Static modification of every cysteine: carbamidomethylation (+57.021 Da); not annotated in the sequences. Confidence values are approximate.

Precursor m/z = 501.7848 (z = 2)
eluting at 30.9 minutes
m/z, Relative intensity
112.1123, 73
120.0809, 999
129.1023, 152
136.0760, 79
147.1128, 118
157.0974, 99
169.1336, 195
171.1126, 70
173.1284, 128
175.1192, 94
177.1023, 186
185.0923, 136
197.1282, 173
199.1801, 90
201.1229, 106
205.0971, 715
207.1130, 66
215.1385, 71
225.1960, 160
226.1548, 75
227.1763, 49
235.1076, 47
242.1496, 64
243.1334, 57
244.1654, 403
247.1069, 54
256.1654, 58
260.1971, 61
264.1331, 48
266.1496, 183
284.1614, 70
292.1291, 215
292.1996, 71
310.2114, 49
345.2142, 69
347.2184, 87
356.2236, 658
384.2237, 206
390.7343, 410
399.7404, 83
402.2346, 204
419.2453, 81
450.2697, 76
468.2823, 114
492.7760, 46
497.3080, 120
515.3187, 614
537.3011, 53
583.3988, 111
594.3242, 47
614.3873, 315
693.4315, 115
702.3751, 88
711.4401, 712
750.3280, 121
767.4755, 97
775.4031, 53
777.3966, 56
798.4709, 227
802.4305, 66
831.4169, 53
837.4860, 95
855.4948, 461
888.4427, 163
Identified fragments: y1 (147.1128); y2 (244.1654); y3 (345.2142); y4 (402.2346); y5 (515.3187); y6 (614.3873); y7 (711.4401); y7++ (356.2236); y8 (798.4709); y8++ (399.7404); y9 (855.4948); b2 (205.0971); b3 (292.1291); y1-H2O (129.1023); y2-H2O (226.1548); y4-H2O (384.2237); y5-H2O (497.3080); y7-H2O (693.4315); y7-H2O++ (347.2184); y8-H2O++ (390.7343); y9-H2O (837.4860); y9-H2O++ (419.2453); a2 (177.1023); a3 (264.1331); prec-H2O++ (492.7760); SP-CO internal (157.0974); PV-CO internal (169.1336); LG internal (171.1126); SP internal (185.0923); PV internal (197.1282); SPV-H2O internal (266.1496); SPV internal (284.1614); PVL internal (310.2114); PVLGT internal (468.2823); imm(F) (120.0809)
Possible peptides:
#1 FGSPVLGTPK - 99%
Intensity explained: 79%; Cleavages seen: 9 of 9; Measured neutral mass: 1001.555 Da; Stretches of unproven order: none

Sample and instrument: Recorded for this sample: run type: standard. Fragment ions were generated by HCD. These are synthetic peptides, not a digest.